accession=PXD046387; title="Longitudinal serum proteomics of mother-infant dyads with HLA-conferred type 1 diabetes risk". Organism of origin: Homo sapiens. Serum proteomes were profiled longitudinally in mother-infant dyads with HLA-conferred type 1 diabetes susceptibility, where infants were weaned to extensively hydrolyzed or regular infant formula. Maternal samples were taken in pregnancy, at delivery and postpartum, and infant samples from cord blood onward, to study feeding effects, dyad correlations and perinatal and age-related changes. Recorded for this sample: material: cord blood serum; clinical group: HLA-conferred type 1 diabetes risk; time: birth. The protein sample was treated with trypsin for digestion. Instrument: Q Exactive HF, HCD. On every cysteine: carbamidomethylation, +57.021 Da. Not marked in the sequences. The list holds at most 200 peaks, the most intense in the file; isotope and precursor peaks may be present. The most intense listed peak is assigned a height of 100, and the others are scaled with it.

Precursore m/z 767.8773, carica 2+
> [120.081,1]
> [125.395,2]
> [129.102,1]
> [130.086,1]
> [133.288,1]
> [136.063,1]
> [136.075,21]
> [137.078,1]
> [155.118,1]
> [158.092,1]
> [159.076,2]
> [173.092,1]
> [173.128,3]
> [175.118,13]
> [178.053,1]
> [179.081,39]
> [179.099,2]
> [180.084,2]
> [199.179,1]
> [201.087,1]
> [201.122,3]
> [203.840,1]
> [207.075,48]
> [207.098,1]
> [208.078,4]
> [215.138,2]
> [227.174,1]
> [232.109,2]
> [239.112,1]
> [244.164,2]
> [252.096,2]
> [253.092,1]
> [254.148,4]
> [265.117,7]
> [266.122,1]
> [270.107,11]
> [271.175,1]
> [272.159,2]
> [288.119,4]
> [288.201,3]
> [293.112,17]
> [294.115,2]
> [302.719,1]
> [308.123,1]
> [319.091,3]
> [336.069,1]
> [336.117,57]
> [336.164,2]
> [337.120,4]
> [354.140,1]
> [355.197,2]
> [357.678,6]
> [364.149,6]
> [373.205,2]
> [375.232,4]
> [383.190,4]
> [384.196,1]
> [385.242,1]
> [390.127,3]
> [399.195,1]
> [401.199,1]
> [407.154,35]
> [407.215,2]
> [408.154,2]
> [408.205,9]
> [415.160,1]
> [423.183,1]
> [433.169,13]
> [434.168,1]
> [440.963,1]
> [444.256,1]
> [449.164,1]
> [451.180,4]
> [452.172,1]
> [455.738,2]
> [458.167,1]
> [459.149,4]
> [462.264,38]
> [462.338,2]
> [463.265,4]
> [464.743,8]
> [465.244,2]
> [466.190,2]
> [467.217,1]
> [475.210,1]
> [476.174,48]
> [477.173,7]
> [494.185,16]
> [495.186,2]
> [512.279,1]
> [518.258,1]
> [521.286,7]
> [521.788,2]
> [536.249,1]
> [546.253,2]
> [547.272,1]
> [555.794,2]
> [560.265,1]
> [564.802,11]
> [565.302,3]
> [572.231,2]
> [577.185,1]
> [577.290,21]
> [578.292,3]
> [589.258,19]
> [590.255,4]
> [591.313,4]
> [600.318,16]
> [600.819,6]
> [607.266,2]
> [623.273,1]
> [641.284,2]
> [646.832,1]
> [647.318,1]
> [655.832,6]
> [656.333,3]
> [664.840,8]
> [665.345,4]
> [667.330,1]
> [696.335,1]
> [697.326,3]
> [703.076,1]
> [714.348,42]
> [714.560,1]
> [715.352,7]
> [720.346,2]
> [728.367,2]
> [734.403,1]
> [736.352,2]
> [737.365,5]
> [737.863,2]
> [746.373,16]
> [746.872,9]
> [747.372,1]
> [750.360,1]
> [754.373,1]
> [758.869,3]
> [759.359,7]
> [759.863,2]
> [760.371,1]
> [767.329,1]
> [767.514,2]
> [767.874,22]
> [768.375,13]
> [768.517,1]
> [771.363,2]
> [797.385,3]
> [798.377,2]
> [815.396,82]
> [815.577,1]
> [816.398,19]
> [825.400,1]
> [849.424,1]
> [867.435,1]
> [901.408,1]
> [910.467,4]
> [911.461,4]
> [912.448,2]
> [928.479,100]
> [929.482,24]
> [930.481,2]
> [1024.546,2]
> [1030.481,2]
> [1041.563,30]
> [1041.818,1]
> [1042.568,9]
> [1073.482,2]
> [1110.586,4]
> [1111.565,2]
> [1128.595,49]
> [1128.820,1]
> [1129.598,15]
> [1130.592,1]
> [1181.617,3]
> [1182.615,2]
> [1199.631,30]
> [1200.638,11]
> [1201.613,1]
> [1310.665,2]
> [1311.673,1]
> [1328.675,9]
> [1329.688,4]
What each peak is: 175.118 y1 +R, 288.201 y2 +I, 375.232 y3 +S, 462.264 y4 +S, 577.290 y5 +D, 714.348 y6 +H, 357.678 y6++, 815.396 y7 +T, 408.205 y7++, 928.479 y8 +L, 464.743 y8++, 1041.563 y9 +I, 521.286 y9++, 1128.595 y10 +S, 564.802 y10++, 1199.631 y11 +A, 600.318 y11++, 1328.675 y12 +E, 664.840 y12++, 207.075 b1 +[+43.0058]-Y, 336.117 b2 +E, 407.154 b3 +A, 494.185 b4 +S, 607.266 b5 +I, 720.346 b6 +L, 1073.482 b9 +THD, 158.092 y1-NH3, 271.175 y2-NH3, 444.256 y4-H2O, 560.265 y5-NH3, 696.335 y6-H2O, 697.326 y6-NH3, 797.385 y7-H2O, 798.377 y7-NH3, 399.195 y7-H2O++, 910.467 y8-H2O, 455.738 y8-H2O++, 1024.546 y9-NH3, 512.279 y9-H2O++, 1110.586 y10-H2O, 1111.565 y10-NH3, 555.794 y10-H2O++, 1181.617 y11-H2O, 591.313 y11-H2O++, 1310.665 y12-H2O, 655.832 y12-H2O++, 476.174 b4-H2O, 589.258 b5-H2O, 179.081 a1, 308.123 a2, 466.190 a4, 758.869 p-H2O++, 759.359 p-NH3++, 767.874 p++, 159.076 internal AS, 173.092 internal EA-CO, 173.128 internal SI-CO, 199.179 internal IL-CO, 201.087 internal EA, 201.122 internal SI, 215.138 internal LT, 227.174 internal IL, 239.112 internal TH, 253.092 internal HD, 254.148 internal ASI-H2O, 270.107 internal EAS-H2O, 272.159 internal ASI, 288.119 internal EAS, 354.140 internal THD, 385.242 internal ASIL, 401.199 internal EASI, 136.075 imm Y, 137.078 imm Y M+1, 180.084 a1 M+1, 208.078 b1 M+1, 337.120 b2 M+1, 408.154 b3 M+1, 463.265 y4 M+1, 465.244 y8++ M+1, 495.186 b4 M+1, 521.788 y9++ M+1, 565.302 y10++ M+1, 578.292 y5 M+1, 590.255 b5-H2O M+1, 600.819 y11++ M+1, 656.333 y12-H2O++ M+1, 665.345 y12++ M+1, 715.352 y6 M+1, 759.863 p-NH3++ M+1, 760.371 p-NH3++ M+2, 768.375 p++ M+1, 816.398 y7 M+1, 929.482 y8 M+1, 930.481 y8 M+2, 1042.568 y9 M+1, 1129.598 y10 M+1, 1130.592 y10 M+2, 1182.615 y11-H2O M+1, 1200.638 y11 M+1, 1311.673 y12-H2O M+1, 1329.688 y12 M+1
Candidates:
  [+43.0058]-YEASILTHDSSIR (high)
PTMs: carbamylation on the N-terminus
Elemental formula: C65H103N19O24
Mass error: -1.5 ppm
Intensity explained: 85%
Bond coverage: 12 of 12
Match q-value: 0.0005
Observed mass: 1533.740 Da